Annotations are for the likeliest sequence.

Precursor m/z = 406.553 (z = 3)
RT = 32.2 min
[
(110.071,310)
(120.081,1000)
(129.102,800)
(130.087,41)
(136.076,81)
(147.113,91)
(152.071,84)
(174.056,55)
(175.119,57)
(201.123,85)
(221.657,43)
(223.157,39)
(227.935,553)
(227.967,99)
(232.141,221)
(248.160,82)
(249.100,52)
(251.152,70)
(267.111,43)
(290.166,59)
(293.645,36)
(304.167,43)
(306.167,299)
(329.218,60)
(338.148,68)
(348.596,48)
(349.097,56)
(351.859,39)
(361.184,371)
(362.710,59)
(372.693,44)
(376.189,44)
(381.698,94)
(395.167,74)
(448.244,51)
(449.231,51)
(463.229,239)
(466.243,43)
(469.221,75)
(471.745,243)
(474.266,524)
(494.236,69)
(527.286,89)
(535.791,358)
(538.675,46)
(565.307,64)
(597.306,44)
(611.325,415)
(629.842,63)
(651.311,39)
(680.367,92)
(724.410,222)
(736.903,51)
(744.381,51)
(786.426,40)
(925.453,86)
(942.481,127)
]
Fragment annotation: imm. H = 110.071, imm. F = 120.081, y1 = 175.119, int(IH-CO) = 223.157, y2 = 232.141, int(IH) = 251.152, b4^2 = 304.167, y5^2 = 306.167, y3 = 361.184, y6^2 = 362.710, b5^2 = 372.693, y7-NH3^2 = 463.229, a3 = 466.243, int(W(+31.99)IH) = 469.221, y7^2 = 471.745, y4 = 474.266, b3 = 494.236, y8^2 = 535.791, y5 = 611.325, y6 = 724.410, b5 = 744.381, y7-NH3 = 925.453, y7 = 942.481
Peptide call: FKW(+31.99)IHIEGR
Confidence: very likely, 90%
Modified residues: dioxidation on W3 | Chemical formula: C57H84N16O14 | Calculated mass: 1216.6353 Da | Intensity explained: 60% | Bond coverage: 8 of 8 | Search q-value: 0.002 | Residues whose order the peaks leave open: none

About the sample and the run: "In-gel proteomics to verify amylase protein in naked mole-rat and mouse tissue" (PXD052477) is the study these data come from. Species listed for the study: Mus musculus and Heterocephalus glaber. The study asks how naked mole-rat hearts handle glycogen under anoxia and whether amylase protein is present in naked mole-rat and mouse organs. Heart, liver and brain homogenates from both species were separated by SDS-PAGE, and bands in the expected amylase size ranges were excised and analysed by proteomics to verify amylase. Conditions of this sample: extract: in-gel tryptic digest. Proteins were digested with trypsin. Spectra from Orbitrap Exploris 480, fragmentation method HCD.